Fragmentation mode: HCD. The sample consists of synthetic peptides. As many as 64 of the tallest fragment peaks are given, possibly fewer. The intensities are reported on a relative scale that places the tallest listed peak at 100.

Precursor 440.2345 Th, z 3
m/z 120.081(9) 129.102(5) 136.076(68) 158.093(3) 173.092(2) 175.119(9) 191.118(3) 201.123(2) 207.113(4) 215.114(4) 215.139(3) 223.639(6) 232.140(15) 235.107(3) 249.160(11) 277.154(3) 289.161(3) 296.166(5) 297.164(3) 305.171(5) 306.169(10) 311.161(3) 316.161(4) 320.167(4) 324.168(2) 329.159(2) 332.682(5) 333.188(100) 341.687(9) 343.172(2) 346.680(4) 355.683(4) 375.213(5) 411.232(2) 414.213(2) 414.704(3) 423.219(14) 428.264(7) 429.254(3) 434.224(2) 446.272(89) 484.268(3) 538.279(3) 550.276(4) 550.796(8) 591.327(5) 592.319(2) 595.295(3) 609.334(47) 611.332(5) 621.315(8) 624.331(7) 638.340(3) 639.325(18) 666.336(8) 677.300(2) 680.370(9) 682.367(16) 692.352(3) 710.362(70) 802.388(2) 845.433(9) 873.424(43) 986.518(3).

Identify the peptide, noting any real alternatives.
AFRYTAYLTGR
Certainty: 99%
Not ruled out: none in contention

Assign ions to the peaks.
y1 +R 175.119; y2 +G 232.140; y3 +T 333.188; y4 +L 446.272; y4 2+ 223.639; y5 +Y 609.334; y5 2+ 305.171; y6 +A 680.370; y9 2+ +RYT 550.796; y10 2+ +F 624.331; b3 +AFR 375.213; b4 +Y 538.279; b5 +T 639.325; b5 2+ 320.167; b6 +A 710.362; b6 2+ 355.683; b7 +Y 873.424; b8 +L 986.518; y1-NH3 158.093; y2-NH3 215.114; y3-NH3 316.161; y4-H2O 428.264; y5-H2O 591.327; y5-H2O 2+ 296.166; b5-H2O 621.315; b5-H2O 2+ 311.161; b6-H2O 692.352; b6-H2O 2+ 346.680; a2 191.118; a5 611.332; a6 682.367; a7 845.433; TA internal 173.092; AY-CO internal 207.113; LT internal 215.139; AY internal 235.107; YL-CO internal 249.160; YL internal 277.154; immonium F 120.081; immonium Y 136.076

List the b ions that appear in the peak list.
b3, b4, b5, b6, b7 and b8.

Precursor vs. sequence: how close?
Theory gives m/z 440.2349; the error is then -1.0 ppm.

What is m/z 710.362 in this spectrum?
m/z 710.362: b6, the first 6 residues (AFRYTA), charge 1+.